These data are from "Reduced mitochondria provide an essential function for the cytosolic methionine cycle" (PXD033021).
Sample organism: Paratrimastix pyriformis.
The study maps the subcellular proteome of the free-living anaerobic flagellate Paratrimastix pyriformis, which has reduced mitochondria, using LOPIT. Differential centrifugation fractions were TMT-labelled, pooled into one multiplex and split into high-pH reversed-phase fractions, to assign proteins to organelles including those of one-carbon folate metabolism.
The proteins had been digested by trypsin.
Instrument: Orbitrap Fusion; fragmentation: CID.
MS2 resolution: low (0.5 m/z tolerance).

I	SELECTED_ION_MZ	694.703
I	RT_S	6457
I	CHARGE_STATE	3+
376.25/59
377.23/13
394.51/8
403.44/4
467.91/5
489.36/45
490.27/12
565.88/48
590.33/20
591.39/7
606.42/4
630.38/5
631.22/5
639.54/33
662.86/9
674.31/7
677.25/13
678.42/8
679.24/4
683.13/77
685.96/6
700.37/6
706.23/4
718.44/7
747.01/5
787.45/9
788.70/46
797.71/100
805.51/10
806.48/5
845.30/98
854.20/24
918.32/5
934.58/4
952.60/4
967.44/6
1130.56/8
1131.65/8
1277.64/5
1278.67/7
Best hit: (tmt)-SSQSSFNYFSQTLK(tmt) [firm]
Mods: a TMT 6/10/11-plex tag on the N-terminus and a TMT 6/10/11-plex tag on K14 | Formula: C88[13C]8H146N20[15N]2O29 | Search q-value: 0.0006 | Taxon: Paratrimastix pyriformis | Residues the ladder does not order: S1-S5, F6-N7
Annotated peaks: 376.25: y1, 377.23: y1 13C, 403.44: y5²⁺, 489.36: y2, 490.27: y2 13C, 565.88: b8²⁺, 590.33: y3, 591.39: y3 13C, 606.42: y8-H2O²⁺, 630.38: b9-H2O²⁺, 639.54: b9²⁺, 683.13: b10²⁺, 700.37: y4-H2O, 706.23: b5, 718.44: y4, 747.01: b11²⁺, 787.45: y5-H2O, 788.70: b12-H2O²⁺, 797.71: b12²⁺, 805.51: y5, 806.48: y5 13C, 854.20: b13²⁺, 934.58: y6-H2O, 952.60: y6, 967.44: b7, 1130.56: b8, 1277.64: b9